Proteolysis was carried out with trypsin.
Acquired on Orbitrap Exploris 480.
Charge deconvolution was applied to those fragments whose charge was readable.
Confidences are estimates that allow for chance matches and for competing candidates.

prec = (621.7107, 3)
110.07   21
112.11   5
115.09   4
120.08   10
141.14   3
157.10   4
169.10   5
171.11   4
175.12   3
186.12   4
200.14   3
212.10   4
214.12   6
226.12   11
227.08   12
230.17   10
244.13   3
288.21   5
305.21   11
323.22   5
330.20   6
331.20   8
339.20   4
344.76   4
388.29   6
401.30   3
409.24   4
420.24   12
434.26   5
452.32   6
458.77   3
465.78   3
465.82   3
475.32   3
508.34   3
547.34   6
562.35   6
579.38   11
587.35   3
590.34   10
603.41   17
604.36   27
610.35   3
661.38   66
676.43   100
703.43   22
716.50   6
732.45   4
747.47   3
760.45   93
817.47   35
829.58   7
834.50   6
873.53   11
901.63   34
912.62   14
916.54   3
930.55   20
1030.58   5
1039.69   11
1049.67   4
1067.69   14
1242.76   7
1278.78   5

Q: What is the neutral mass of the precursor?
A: 1862.110 Da, which is the difference m/z − 1.00728 multiplied by 3.

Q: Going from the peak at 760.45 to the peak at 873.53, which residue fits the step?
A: The residue mass of leucine or isoleucine (L/I) is 113.08, which matches the gap of 113.08.

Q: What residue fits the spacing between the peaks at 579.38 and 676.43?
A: Observed difference: 97.05. Matching residue: proline (P). Residue mass: 97.05.

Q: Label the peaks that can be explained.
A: int. GV = 157.10, int. AP = 169.10, int. GL = 171.11, int. PQ = 226.12, int. GVS = 244.13, cleaved tag = 305.21, y3-NH3^2 = 330.20, y5-NH3^2 = 409.24, b1 = 420.24, y6-NH3^2 = 458.77, a3 = 562.35, y2 = 579.38, b3 = 590.34, b4 = 661.38, y3 = 676.43, a5 = 732.45, y4 = 747.47, b5 = 760.45, y5-NH3 = 817.47, y5 = 834.50, b6 = 873.53, y6-NH3 = 916.54, b7 = 930.55

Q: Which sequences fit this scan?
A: [TMTpro]-N[Deamidated]GLAVIGVSAPQK[TMTpro]
P(correct): 99%

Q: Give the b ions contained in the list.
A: b1, b3, b4, b5, b6 and b7.

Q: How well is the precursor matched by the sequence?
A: Theoretical m/z = 621.7114, thus error = -1.1 ppm.

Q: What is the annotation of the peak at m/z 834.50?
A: The annotation at m/z 834.50 is y5, which stands for the last 5 residues (SAPQK), charge 1+.

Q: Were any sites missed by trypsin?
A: There are none.